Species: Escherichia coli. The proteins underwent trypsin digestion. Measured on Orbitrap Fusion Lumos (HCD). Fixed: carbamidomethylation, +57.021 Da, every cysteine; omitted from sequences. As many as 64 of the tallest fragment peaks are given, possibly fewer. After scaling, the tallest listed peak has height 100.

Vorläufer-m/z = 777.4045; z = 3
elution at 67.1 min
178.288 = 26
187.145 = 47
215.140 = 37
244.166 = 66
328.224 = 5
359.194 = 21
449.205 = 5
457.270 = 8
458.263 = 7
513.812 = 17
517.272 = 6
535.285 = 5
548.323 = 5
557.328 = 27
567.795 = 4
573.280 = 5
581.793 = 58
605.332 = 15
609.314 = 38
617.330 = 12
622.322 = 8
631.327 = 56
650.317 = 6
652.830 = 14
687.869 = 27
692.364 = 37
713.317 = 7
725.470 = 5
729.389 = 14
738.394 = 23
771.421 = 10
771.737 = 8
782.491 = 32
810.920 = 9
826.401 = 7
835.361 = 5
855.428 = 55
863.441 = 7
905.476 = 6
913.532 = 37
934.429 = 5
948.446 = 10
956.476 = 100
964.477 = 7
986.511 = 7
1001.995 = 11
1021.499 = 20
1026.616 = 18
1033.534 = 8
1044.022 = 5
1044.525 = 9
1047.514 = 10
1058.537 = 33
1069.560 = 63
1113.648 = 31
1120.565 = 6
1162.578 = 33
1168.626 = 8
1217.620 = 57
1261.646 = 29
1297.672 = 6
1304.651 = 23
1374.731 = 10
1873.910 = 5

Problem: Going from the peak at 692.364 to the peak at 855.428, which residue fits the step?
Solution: A gap of 163.064 fits tyrosine (Y), residue mass 163.063.

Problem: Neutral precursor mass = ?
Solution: Evaluating 3 × (m/z − 1.00728) gives 2329.192 Da.

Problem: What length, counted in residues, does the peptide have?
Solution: Its length is 20 residues.

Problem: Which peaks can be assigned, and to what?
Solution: 956.476 y8, 244.166 y2, 1069.560 y9, 581.793 b10++, 631.327 b11++, 855.428 y7, 187.145 a2, 692.364 y6, 215.140 b2, 1058.537 y18++, 1162.578 b10, 1261.646 b11, 687.869 b12++, 738.394 b13++, 359.194 y3, 605.332 y5, 729.389 b13-H2O++, 1001.995 y17++, 1374.731 b12, 810.920 b14-H2O++, 1044.525 b18++ M+1, 622.322 b11-H2O++, 1033.534 b9, 1168.626 y10, 863.441 b15++, 986.511 b17++, 458.263 y4, 905.476 b8, 517.272 b9++, 1297.672 y11, 1044.022 b18++, 535.285 y9++, 328.224 b3, 573.280 b10-NH3++, 449.205 int SFVD

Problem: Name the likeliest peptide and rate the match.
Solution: {"TLLNDKGYQEVITYSFVDPK": "99%"}
Further peaks fit a co-eluting peptide: RVVVTGLGMLSPVGNTVESTWK, charge 3, m/z 777.43; its peaks: 650.317 y5, 725.470 b7, 782.491 b8, 913.532 b9, 964.477 y8, 1021.499 y9, 1026.616 b10, 1113.648 b11, 1120.565 y10, 1217.620 y11, 1304.651 y12